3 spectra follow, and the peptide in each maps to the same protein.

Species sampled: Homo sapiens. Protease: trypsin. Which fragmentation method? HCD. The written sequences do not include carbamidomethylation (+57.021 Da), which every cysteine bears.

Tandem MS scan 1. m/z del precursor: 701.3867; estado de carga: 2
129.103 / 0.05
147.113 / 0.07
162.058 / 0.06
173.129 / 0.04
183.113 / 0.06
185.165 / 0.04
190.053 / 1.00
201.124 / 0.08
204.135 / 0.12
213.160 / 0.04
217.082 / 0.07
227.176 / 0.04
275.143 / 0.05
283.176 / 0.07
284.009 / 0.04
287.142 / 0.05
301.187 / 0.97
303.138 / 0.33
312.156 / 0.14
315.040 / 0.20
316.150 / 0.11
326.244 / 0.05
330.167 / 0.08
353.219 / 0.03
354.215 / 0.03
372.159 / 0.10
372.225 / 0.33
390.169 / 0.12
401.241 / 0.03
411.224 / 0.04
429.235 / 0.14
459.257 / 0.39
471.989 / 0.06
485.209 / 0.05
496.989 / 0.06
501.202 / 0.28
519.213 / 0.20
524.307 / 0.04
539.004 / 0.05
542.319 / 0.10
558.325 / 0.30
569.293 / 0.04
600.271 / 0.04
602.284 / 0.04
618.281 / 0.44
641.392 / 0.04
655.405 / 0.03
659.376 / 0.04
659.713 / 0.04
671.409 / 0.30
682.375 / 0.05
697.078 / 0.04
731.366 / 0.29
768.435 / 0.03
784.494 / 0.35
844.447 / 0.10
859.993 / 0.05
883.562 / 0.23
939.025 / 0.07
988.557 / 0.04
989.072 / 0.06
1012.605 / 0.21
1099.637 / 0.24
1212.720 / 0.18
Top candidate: (ac)-M(ox)LSEVLLVSAPGK
Confidence: 99%
Matched peaks: b1 = 190.053 | y3 = 301.187 | b5 = 618.281 | y5 = 459.257 | y8 = 784.494 | b2 = 303.138 | y4 = 372.225 | y6 = 558.325 | y7 = 671.409 | b6 = 731.366 | b4-H2O = 501.202 | y11 = 1099.637 | y9 = 883.562 | y10 = 1012.605 | b4 = 519.213 | y12 = 1212.720 | int(LSEV) = 429.235 | int(LSE-H2O) = 312.156 | b3 = 390.169 | y2 = 204.135 | int(SEV) = 316.150 | b3-H2O = 372.159 | b7 = 844.447 | int(LS) = 201.124 | int(LSE) = 330.167 | y3-H2O = 283.176 | y1 = 147.113 | int(SE) = 217.082 | a1 = 162.058 | int(LS-H2O) = 183.113 | y1-H2O = 129.103 | int(VLL) = 326.244 | a2 = 275.143 | int(VL) = 213.160 | b5-H2O = 600.271 | int(VL-CO) = 185.165 | int(LS-CO) = 173.129 | int(LL) = 227.176 | y4-H2O = 354.215

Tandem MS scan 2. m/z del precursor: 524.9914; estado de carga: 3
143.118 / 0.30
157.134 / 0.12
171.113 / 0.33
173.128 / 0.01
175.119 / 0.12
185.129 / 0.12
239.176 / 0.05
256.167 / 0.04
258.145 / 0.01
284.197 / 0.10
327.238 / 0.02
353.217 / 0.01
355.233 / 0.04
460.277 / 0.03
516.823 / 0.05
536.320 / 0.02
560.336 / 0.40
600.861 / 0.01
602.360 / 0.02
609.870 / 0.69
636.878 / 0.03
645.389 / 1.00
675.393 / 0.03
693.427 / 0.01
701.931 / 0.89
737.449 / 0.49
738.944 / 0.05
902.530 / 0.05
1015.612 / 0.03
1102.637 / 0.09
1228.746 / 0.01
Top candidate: VALAVSLNLRTFLR
Confidence: 99%
Matched peaks: y11++ = 645.389 | y12++ = 701.931 | y10++ = 609.870 | y13++ = 737.449 | y9++ = 560.336 | b2 = 171.113 | a2 = 143.118 | int(AL) = 185.129 | int(AL-CO) = 157.134 | y1 = 175.119 | b3 = 284.197 | y9-NH3 = 1102.637 | y7-NH3 = 902.530 | y8++ = 516.823 | int(ALA) = 256.167 | b4 = 355.233 | y11-NH3++ = 636.878 | y5-NH3 = 675.393 | y8-NH3 = 1015.612 | y7++ = 460.277 | y4 = 536.320 | a4 = 327.238 | y10-H2O++ = 600.861 | int(AVS) = 258.145

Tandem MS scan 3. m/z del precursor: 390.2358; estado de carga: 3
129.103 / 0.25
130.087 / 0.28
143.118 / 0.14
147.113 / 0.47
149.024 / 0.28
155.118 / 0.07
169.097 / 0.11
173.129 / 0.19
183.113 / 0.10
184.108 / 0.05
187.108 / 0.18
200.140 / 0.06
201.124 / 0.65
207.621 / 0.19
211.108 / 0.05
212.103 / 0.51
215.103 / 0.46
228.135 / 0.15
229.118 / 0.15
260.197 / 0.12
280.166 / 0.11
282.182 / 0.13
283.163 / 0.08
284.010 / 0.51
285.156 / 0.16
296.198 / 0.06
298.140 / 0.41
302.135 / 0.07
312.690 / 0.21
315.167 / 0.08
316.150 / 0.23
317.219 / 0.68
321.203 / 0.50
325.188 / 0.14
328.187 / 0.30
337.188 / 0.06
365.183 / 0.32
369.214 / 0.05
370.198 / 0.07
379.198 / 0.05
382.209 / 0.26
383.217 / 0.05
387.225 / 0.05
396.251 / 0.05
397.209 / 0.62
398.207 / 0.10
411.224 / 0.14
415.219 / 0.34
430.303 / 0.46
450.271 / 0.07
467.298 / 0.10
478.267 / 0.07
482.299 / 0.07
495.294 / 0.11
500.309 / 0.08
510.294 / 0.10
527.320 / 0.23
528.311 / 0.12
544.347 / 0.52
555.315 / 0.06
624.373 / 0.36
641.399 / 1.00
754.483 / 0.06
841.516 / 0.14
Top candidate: VDLSLPNIGIK
Confidence: 99%
Matched peaks: y6 = 641.399 | y3 = 317.219 | int(LS) = 201.124 | b4-H2O = 397.209 | y5 = 544.347 | int(PN) = 212.103 | y6++ = 321.203 | y1 = 147.113 | b2 = 215.103 | y4 = 430.303 | int(DLS-H2O) = 298.140 | y6-NH3 = 624.373 | b4 = 415.219 | b3 = 328.187 | y1-NH3 = 130.087 | int(PNIG) = 382.209 | y1-H2O = 129.103 | y5-NH3 = 527.320 | int(DLS) = 316.150 | y6-NH3++ = 312.690 | int(LS-CO) = 173.129 | a2 = 187.108 | int(NIG) = 285.156 | int(NI) = 228.135 | int(DL) = 229.118 | int(LPN) = 325.188 | y8 = 841.516 | y2 = 260.197 | int(PNIGI) = 495.294 | int(LS-H2O) = 183.113 | b5-H2O = 510.294 | y7 = 754.483 | int(NI-CO) = 200.140 | a4 = 387.225 | int(PN-CO) = 184.108

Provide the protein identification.
Mevalonate kinase (MVK, Q03426).

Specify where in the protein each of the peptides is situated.
MLSEVLLVSAPGK (1-13), VALAVSLNLRTFLR (27-40), VDLSLPNIGIK (49-59).

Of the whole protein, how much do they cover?
The peptides include 38 of the 396 residues of the protein (10%).